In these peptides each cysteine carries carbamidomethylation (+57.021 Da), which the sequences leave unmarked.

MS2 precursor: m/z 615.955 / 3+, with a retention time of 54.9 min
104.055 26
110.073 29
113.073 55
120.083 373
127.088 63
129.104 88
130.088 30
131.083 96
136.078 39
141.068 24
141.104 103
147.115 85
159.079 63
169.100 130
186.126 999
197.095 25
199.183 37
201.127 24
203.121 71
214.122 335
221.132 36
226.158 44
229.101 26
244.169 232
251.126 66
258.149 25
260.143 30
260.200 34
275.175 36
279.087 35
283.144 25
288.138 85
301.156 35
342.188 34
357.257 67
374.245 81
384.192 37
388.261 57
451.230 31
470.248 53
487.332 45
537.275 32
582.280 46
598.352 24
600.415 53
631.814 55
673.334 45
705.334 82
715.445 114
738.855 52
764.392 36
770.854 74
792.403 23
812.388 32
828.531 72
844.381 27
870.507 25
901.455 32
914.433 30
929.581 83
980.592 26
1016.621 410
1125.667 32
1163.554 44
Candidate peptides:
1. GTFMM[Oxidation]VFDHYEDLPK, 95%
2. GTFM[Oxidation]MVFDHYEDLPK, 5%
Positional isomers that this scan does not fully resolve.
Modifications: oxidation on M5
Theoretical neutral mass: 1844.8113 Da
Bonds covered: 10 of 14
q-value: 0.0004
Order not shown by the fragments: G1-T2, F7-D8, Y10-D12
Explained peaks, assuming the first:
- 120.083: immonium F
- 244.169: y2+
- 131.083: a2+
- 129.104: y1-H2O+
- 147.115: y1+
- 288.138: b3-H2O+
- 705.334: y11++
- 770.854: y12++
- 357.257: y3+
- 159.079: b2+
- 631.814: y10++
- 738.855: y12-CH4SO++
- 582.280: y9++
- 673.334: y11-CH4SO++
- 1163.554: y9+
- 226.158: y2-H2O+
- 136.078: immonium Y
- 764.392: y6+
- 901.455: y7+
- 451.230: y7++
- 130.088: y1-NH3+
- 110.073: immonium H
- 104.055: immonium M
- 141.068: b2-H2O+

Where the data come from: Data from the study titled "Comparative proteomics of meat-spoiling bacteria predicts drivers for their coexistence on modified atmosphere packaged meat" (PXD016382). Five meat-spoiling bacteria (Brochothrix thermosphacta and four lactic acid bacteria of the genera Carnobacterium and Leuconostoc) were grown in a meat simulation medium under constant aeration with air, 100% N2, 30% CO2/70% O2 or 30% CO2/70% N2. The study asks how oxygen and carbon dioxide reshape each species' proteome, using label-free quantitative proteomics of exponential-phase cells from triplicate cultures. The sample: material: bacterial cells; medium: meat simulation medium; time: exponential growth phase. Peptides were generated by digestion with trypsin. MS2 spectra: HCD, acquired on Q Exactive HF-X.